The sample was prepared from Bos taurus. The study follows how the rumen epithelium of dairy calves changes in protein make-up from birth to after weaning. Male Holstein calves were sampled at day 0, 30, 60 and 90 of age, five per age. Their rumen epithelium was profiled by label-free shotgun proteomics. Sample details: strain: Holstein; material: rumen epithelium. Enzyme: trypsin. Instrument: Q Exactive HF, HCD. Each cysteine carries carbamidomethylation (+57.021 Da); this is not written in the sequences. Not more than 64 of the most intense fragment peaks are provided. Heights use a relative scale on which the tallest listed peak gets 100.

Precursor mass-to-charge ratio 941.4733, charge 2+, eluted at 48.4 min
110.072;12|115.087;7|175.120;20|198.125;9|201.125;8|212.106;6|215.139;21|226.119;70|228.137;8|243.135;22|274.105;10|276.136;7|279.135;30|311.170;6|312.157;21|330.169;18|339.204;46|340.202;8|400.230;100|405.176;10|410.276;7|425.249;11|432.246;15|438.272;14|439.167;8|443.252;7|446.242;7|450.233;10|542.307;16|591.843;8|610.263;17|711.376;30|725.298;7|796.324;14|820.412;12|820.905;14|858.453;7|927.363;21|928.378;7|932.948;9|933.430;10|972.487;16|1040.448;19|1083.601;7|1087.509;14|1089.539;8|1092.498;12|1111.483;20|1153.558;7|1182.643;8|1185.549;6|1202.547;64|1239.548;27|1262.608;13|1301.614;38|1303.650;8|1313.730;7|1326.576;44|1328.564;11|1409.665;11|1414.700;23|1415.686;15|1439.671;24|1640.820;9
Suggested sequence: ELPQLVN(deam)DNFPVDPQR - 0.99
Modified residues: deamidation on N7; Chemical formula: C83H128N22O28; Calculated mass: 1880.9268 Da; Matched intensity: 43%; Bonds covered: 10 of 15; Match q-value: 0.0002; Source protein: S-formylglutathione hydrolase (ESD, Q08E20); Taxon: Bos taurus; Measured neutral mass: 1880.932 Da; Stretches of unproven order: E1-L2, P3-Q4, P11-D13, P14-Q15
Marked peaks: {"y1": 175.120, "a2": 215.139, "b2": 243.135, "internal PVD": 312.157, "internal LPQ": 339.204, "y3": 400.230, "internal PQLV": 438.272, "b4-18": 450.233, "y6": 711.376, "y14^2": 820.412, "y7": 858.453, "p-17^2": 932.948, "y8": 972.487, "y9": 1087.509, "b10-18": 1153.558, "y10": 1202.547, "y11": 1301.614, "y12": 1414.700}